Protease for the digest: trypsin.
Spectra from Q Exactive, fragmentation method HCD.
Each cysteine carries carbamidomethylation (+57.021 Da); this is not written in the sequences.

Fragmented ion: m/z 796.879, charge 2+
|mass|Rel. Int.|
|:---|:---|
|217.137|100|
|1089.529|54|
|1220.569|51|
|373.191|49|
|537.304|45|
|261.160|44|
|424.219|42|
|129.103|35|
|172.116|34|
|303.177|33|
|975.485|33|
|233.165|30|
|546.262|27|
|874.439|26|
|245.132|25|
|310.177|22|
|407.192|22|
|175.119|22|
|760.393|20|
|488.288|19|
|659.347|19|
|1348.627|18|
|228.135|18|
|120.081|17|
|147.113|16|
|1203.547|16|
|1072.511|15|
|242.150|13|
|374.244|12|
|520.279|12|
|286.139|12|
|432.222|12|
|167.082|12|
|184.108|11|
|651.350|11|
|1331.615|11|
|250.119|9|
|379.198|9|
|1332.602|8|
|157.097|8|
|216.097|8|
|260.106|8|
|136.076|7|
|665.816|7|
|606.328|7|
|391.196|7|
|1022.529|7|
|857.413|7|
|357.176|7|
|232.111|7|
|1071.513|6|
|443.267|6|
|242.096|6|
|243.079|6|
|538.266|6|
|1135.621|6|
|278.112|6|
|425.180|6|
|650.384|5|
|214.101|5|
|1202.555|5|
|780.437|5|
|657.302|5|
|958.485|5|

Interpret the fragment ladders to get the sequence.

Precursor: m/z 796.879; charge: 2+; neutral mass: 1591.743 Da.

y-ion series, C-terminus onward, starting at 19.018 (water plus a proton):
y1 175.119: +156.101 = R
y2 303.177: +128.058 = Q
y3 432.222: +129.045 = E
y4 546.262: +114.040 = N
y5 659.347: +113.085 = L/I
y6 760.393: +101.046 = T
y7 874.439: +114.046 = N
y8 975.485: +101.046 = T
y9 1089.529: +114.044 = N
y10 1220.569: +131.040 = M
y11 1348.627: +128.058 = Q
The last y ion falls 244.12 short of MH+, which corresponds to maybe F + P, or L/I + M; order not shown

b series, N-terminal end first, starting from the mass of a proton (1.007):
b2 245.132: +244.125 = maybe F + P, or L/I + M; order not shown
b3 373.191: +128.059 = Q

These steps get as far as [gap 244.125]QMNTNTLNEQR, leaving the gaps open. Mass does not tell L from I, so L stands for either.

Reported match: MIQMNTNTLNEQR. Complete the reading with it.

MI accounts for the 244.125 gap (calc. 244.125).
Calculated mass 1591.745 Da; observed 1591.743 Da.

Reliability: 99%
Annotation: 175.119 y1, 303.177 y2, 432.222 y3, 546.262 y4, 659.347 y5, 760.393 y6, 874.439 y7, 975.485 y8, 1089.529 y9, 1220.569 y10, 1348.627 y11, 245.132 b2, 373.191 b3, 857.413 y7-NH3, 1071.513 y9-H2O, 1072.511 y9-NH3, 1202.555 y10-H2O, 1203.547 y10-NH3, 665.816 y11-H2O(2+), 217.137 a2, 216.097 NT internal, 228.135 LN internal, 232.111 QM-CO internal, 242.150 IQ internal, 260.106 QM internal, 357.176 LNE internal